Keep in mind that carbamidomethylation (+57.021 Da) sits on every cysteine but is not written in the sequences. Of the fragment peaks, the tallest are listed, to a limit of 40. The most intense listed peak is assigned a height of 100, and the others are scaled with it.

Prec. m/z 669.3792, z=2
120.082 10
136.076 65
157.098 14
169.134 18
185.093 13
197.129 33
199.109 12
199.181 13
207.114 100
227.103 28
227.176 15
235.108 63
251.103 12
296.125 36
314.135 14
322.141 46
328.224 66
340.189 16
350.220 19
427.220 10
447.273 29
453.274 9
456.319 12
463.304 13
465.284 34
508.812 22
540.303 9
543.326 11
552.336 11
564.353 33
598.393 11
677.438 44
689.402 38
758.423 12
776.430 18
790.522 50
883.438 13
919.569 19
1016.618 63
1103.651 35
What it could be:
1. AYSPELIVHPVL [confident, 99%]
Molecular formula: C64H100N14O17
Backbone bonds with an ion: 8 of 11
Protein's organism: Homo sapiens
Precursor neutral mass: 1336.744 Da
Order not shown by the fragments: A1-Y2, P10-L12
Identified fragments:
120.082 10 none
136.076 65 imm. Y
157.098 14 int SP-CO
169.134 18 int PV-CO
185.093 13 int SP
197.129 33 int PV
199.109 12 int PE-CO
199.181 13 int LI-CO
207.114 100 a2
227.103 28 int PE
227.176 15 int LI
235.108 63 b2
251.103 12 int YS
296.125 36 int SPE-H2O
314.135 14 int SPE
322.141 46 b3
328.224 66 y3
340.189 16 int PEL
350.220 19 int IVH
427.220 10 int SPEL
447.273 29 y4-H2O
453.274 9 int PELI
456.319 12 none
463.304 13 int LIVH
465.284 34 y4
508.812 22 y9^2
540.303 9 none
543.326 11 y10-H2O^2
552.336 11 none
564.353 33 y5
598.393 11 none
677.438 44 y6
689.402 38 int PELIVH
758.423 12 none
776.430 18 none
790.522 50 y7
883.438 13 none
919.569 19 y8
1016.618 63 y9
1103.651 35 y10

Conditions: Organism of origin: Homo sapiens. How were the ions fragmented? By HCD.